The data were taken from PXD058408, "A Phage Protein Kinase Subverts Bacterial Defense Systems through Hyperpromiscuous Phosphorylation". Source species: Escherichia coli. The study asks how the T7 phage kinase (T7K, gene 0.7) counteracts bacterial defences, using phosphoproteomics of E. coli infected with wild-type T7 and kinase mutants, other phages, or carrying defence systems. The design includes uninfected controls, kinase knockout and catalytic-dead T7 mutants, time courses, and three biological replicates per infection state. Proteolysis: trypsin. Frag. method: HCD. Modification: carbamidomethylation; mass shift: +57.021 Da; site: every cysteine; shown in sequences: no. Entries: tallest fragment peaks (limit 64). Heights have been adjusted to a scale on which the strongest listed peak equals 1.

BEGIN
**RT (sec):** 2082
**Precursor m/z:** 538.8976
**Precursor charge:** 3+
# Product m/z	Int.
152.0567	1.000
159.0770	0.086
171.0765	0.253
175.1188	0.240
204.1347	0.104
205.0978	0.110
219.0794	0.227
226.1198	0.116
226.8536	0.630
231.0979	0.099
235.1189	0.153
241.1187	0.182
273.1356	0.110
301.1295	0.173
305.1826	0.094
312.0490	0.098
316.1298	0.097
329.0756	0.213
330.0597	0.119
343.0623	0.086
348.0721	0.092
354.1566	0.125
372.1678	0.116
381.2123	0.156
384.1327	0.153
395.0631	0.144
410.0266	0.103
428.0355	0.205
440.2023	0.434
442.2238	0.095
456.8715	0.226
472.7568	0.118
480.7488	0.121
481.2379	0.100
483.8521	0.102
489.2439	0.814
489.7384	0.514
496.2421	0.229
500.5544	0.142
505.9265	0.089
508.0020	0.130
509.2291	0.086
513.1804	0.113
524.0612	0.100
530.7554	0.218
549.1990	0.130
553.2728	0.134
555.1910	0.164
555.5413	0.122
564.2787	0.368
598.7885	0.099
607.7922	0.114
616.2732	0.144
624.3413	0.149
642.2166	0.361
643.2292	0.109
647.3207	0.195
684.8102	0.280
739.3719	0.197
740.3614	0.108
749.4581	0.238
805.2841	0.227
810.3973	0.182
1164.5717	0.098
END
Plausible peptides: {"DMHEEYADKDSFK": 0.99}
Calculated monoisotopic mass: 1613.6668 Da; Mass error: +2.6 ppm; Explained intensity: 23%; Backbone bonds with an ion: 10 of 12; Precursor neutral mass: 1613.671 Da; Residues whose order the peaks leave open: S11-K13
Peak identities: 381.21 = y3 +SFK | 496.24 = y4 +D | 624.34 = y5 +K | 739.37 = y6 +D | 810.40 = y7 +A | 616.27 = y10(2+) +EEY | 684.81 = y11(2+) +H | 456.87 = y11(3+) | 500.55 = y12(3+) +M | 384.13 = b3 +DMH | 513.18 = b4 +E | 642.22 = b5 +E | 805.28 = b6 +Y | 219.08 = a2